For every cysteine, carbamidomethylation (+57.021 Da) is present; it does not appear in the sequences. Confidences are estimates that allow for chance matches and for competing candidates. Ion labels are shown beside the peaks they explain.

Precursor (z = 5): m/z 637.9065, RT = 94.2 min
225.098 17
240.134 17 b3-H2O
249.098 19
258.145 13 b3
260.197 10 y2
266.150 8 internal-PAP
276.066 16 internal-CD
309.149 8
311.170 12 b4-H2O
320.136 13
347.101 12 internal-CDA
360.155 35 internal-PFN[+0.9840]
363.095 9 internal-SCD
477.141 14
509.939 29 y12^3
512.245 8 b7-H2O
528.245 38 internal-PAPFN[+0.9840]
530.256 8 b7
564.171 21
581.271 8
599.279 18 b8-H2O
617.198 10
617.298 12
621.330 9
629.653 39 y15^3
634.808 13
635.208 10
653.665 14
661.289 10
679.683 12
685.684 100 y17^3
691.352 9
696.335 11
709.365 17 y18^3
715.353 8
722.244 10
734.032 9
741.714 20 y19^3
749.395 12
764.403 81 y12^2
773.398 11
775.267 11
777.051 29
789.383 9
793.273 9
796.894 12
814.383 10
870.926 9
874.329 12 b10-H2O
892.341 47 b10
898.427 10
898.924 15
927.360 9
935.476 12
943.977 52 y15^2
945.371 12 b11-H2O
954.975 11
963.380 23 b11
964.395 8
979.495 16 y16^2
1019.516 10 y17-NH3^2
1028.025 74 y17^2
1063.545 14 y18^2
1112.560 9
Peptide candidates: {"VASASGGSCDAPAPAPFN[+0.9840]HRPGRPYCPFIK": "85%"}
Modifications: deamidation on N18
Molecular formula: C140H209N41O41S2
Share of listed intensity explained: 64%
Cleavages seen: 10 of 29
Organism: Mus musculus

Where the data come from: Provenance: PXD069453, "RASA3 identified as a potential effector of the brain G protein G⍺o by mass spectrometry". Taxon: Mus musculus. The sample: material: whole brain lysate immunoprecipitate; treatment: anti-Gαo IP, GDP; dose: 100 µM nucleotide; extract: gel plug in-gel tryptic digest. Cleaved with trypsin. The instrument used was Q Exactive Plus.